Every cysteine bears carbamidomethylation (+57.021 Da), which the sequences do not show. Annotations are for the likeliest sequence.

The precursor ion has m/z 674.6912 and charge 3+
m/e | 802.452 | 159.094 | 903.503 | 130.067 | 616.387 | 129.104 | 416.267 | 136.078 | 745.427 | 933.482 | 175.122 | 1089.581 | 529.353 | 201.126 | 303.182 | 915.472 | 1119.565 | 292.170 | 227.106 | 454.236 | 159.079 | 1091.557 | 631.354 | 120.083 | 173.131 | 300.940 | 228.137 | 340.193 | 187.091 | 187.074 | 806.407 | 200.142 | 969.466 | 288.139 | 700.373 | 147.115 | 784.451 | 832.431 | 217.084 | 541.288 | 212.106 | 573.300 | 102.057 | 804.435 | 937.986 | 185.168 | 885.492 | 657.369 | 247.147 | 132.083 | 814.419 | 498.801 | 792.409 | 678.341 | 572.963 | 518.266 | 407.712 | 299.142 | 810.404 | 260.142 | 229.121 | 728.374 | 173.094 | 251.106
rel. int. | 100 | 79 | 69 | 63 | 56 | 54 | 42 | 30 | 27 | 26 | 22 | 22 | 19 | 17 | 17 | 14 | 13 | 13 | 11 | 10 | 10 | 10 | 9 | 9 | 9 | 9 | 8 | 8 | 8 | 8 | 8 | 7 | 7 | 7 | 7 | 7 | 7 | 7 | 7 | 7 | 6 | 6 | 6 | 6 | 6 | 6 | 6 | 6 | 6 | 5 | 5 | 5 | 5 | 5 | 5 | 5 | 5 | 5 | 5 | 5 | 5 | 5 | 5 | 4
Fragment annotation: {"y7": 802.452, "imm W": 159.094, "y8": 903.503, "y5": 616.387, "y3": 416.267, "imm Y": 136.078, "y6": 745.427, "b8": 933.482, "y1": 175.122, "y9": 1089.581, "y4": 529.353, "SI internal": 201.126, "y2": 303.182, "b8-H2O": 915.472, "b9": 1119.565, "b2": 292.170, "PE internal": 227.106, "PELN internal": 454.236, "TG internal": 159.079, "b5": 631.354, "SI-CO internal": 173.131, "LN internal": 228.137, "PEL internal": 340.193, "GE internal": 187.074, "LN-CO internal": 200.142, "TW internal": 288.139, "b7": 832.431, "ES internal": 217.084, "imm E": 102.057, "a7": 804.435, "y8-H2O": 885.492, "b7-H2O": 814.419, "b4": 518.266, "b7-H2O(2+)": 407.712, "TW-CO internal": 260.142, "b6-NH3": 728.374}
Sequence: KYPELNSTWTGESIIQR
Estimated probability: 0.99
Modifications: none; Chemical formula: C90H140N24O29; Calculated mass: 2021.0218 Da; Mass error: +14.8 ppm; Explained intensity: 72%; Backbone bonds with an ion: 13 of 16; Observed mass: 2021.052 Da; Order taken from the database: K1-Y2, P3-E4, N6-S7

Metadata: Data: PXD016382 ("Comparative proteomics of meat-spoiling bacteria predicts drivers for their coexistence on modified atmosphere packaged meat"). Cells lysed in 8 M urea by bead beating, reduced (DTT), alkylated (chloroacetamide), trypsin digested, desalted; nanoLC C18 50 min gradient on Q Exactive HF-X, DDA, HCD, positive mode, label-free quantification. The sample: material: bacterial cells; medium: meat simulation medium; time: exponential growth phase. Digestion: trypsin. Spectra were recorded on Q Exactive HF-X using HCD fragmentation.